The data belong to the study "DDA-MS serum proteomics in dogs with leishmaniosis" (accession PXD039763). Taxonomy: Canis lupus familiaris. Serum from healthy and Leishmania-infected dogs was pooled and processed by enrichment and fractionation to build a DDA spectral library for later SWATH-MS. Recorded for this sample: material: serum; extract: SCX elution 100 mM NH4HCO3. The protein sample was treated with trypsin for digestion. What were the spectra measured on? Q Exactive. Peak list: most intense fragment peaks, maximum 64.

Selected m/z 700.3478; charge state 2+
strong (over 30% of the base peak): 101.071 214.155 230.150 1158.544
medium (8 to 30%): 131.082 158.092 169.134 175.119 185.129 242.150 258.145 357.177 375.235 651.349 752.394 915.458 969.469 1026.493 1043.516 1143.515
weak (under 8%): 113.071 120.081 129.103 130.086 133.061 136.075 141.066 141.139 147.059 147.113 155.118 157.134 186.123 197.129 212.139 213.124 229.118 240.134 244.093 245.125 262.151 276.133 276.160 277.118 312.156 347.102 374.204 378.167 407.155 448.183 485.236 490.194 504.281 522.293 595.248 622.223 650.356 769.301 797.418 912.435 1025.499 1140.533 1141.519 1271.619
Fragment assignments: y1 +R 175.119, y2 +S 262.151, y3 +L 375.235, y4 +E 504.281, y5 +F 651.349, y6 +T 752.394, y7 +Y 915.458, y8 +Q 1043.516, y9 +D 1158.544, y10 +I 1271.619, b2 +(+57.02)-AI 242.150, b3 +D 357.177, b4 +Q 485.236, y1-NH3 158.092, y2-NH3 245.125, y8-H2O 1025.499, y8-NH3 1026.493, y9-H2O 1140.533, y9-NH3 1141.519, a1 101.071, a2 214.155, int. ID 229.118, int. DQ 244.093, int. FE 277.118, int. TFE 378.167, int. DQY 407.155, imm(F) 120.081, imm(Y) 136.075
Top candidate: (+57.02)-AIDQYTFELSR
Estimated confidence: likely
Measured neutral mass: 1398.681 Da